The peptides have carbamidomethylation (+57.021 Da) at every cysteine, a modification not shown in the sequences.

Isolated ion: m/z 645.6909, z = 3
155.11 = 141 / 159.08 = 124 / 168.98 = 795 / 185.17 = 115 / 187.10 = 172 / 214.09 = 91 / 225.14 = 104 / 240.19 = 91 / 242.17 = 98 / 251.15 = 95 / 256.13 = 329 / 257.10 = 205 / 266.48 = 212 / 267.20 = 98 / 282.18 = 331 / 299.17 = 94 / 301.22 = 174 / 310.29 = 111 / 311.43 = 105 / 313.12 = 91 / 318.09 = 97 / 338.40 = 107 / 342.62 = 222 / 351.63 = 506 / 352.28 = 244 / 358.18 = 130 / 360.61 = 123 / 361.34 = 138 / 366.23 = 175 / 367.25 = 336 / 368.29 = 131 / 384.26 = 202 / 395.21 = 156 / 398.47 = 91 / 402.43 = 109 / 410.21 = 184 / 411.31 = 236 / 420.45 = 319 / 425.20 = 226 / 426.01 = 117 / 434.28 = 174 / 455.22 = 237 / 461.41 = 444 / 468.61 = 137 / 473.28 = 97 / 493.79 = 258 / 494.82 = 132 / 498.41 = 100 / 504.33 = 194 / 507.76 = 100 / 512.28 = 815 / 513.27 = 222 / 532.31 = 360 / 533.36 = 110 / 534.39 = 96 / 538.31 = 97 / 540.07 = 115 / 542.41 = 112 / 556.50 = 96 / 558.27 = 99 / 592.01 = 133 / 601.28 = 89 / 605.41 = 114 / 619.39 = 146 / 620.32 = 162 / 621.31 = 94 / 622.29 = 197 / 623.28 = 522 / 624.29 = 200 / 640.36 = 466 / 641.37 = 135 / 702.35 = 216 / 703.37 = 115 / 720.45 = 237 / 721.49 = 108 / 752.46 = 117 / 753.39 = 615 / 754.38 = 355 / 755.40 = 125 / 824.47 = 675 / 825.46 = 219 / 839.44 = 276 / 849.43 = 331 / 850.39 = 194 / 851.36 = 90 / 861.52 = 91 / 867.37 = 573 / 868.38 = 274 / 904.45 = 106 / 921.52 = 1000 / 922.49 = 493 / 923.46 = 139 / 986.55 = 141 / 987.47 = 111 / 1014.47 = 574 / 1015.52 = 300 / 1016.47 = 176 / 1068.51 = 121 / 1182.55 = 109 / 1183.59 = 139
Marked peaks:
| m/z | ion |
|---|---|
| 155.11 | y1 |
| 168.98 | b2 |
| 256.13 | y2 |
| 282.18 | b3 |
| 310.29 | b6 2+ |
| 366.23 | y3-H2O |
| 384.26 | y3 |
| 395.21 | b4 |
| 434.28 | b8 2+ |
| 455.22 | y4 |
| 461.41 | y9 2+ |
| 504.33 | a5 |
| 507.76 | b9 2+ |
| 512.28 | y5 |
| 513.27 | y5 13C |
| 532.31 | b5 |
| 533.36 | b5 13C |
| 556.50 | b10 2+ |
| 592.01 | b11 2+ |
| 601.28 | b6-H2O |
| 619.39 | b6 |
| 622.29 | y6-H2O |
| 623.28 | y6-NH3 |
| 624.29 | y6-NH3 13C |
| 640.36 | y6 |
| 641.37 | y6 13C |
| 702.35 | y13 2+ or b7-H2O |
| 720.45 | b7 |
| 721.49 | b7 13C |
| 753.39 | y7 |
| 754.38 | y7 13C |
| 824.47 | y8 |
| 825.46 | y8 13C |
| 839.44 | a8 |
| 849.43 | b8-H2O |
| 850.39 | b8-H2O 13C |
| 867.37 | b8 |
| 868.38 | b8 13C |
| 921.52 | y9 |
| 922.49 | y9 13C |
| 1014.47 | b9 |
| 1015.52 | b9 13C |
| 1068.51 | y10 |
| 1182.55 | b11 |
Putative peptide: PALLHSTFFPALQGAQTK[Label:13C(6)15N(2)]
Estimated confidence: very high, 99%
Modified residues: a heavy SILAC label on K18 | Molecular formula: C84[13C]6H139N21[15N]2O24 | Monoisotopic mass: 1934.0505 Da | Precursor mass error: +0.2 ppm | Matched intensity: 62% | Cleavages seen: 16 of 17 | Protein's organism: Homo sapiens | Measured neutral mass: 1934.051 Da

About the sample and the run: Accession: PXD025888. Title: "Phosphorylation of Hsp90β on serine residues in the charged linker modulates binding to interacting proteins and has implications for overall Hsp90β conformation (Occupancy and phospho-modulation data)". Derived from Homo sapiens. The instrument was Orbitrap Fusion. Expect fragment mass errors of up to 0.5 m/z.